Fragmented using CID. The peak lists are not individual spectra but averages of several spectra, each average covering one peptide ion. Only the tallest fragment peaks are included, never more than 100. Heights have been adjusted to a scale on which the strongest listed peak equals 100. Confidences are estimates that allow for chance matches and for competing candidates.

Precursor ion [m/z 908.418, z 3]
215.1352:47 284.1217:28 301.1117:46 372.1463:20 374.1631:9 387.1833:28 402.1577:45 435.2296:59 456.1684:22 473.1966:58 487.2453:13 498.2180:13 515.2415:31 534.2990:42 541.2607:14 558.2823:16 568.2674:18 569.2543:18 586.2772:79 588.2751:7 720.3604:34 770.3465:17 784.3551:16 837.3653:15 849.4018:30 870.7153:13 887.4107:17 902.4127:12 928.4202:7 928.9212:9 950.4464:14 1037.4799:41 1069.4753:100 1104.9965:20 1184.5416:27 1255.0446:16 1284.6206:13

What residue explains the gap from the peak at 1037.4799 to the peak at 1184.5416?
With a residue mass of 147.0684, phenylalanine (F) matches the gap of 147.0617.

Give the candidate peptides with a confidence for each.
ITGDQAPGETWHM[Oxidation]VFSTEGEVPYR
Conf.: 98%

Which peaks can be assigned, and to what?
435.2296 (y3+ +PYR), 534.2990 (y4+ +V), 720.3604 (y6+ +GE), 849.4018 (y7+ +E), 950.4464 (y8+ +T), 1037.4799 (y9+ +S), 1184.5416 (y10+ +F), 784.3551 (y13++ +HM[Oxidation]V), 1069.4753 (y18++), 1104.9965 (y19++ +A), 1255.0446 (y22++ +GDQ), 870.7153 (y23+++ +T), 215.1352 (b2+ +IT), 387.1833 (b4+ +GD), 515.2415 (b5+ +Q), 586.2772 (b6+ +A), 770.3465 (b14++), 498.2180 (b5-NH3+), 568.2674 (b6-H2O+), 569.2543 (b6-NH3+), 487.2453 (a5+), 558.2823 (a6+), 902.4127 (prec-H2O+++), 284.1217 (internal PGE), 301.1117 (internal GDQ), 372.1463 (internal GDQA), 402.1577 (internal TGDQ)